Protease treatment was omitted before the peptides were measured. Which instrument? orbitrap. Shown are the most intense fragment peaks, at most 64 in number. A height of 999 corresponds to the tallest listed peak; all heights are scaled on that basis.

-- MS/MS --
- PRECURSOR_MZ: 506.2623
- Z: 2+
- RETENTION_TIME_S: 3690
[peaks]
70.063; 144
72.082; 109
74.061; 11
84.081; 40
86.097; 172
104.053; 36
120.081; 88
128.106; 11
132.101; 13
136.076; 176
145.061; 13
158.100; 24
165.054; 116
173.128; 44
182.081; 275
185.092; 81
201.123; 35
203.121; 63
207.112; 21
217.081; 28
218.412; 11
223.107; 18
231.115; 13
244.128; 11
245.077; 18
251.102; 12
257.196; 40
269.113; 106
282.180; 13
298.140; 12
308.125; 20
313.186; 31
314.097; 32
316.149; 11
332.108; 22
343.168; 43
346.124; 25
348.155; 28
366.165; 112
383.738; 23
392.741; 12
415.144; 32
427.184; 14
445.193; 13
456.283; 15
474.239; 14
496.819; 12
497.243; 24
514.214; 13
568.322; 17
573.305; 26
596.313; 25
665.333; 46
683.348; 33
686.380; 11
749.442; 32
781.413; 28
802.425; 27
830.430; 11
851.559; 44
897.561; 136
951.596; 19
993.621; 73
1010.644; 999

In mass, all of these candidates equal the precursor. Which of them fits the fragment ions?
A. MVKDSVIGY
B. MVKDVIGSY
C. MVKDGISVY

B, peptide MVKDVIGSY.

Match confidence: secure, 99%
Matched peaks: 72.08 -> V immonium | 84.08 -> K-NH3 immonium | 86.10 -> L/I immonium | 104.05 -> M immonium | 136.08 -> Y immonium | 182.08 -> y1 | 203.12 -> a2 | 231.12 -> b2 | 251.10 -> y2-H2O | 269.11 -> y2 | 308.13 -> y3-H2O | 456.28 -> int(KDVI) | 474.24 -> b4 | 573.31 -> b5 | 686.38 -> b6 | 781.41 -> y7 | 830.43 -> b8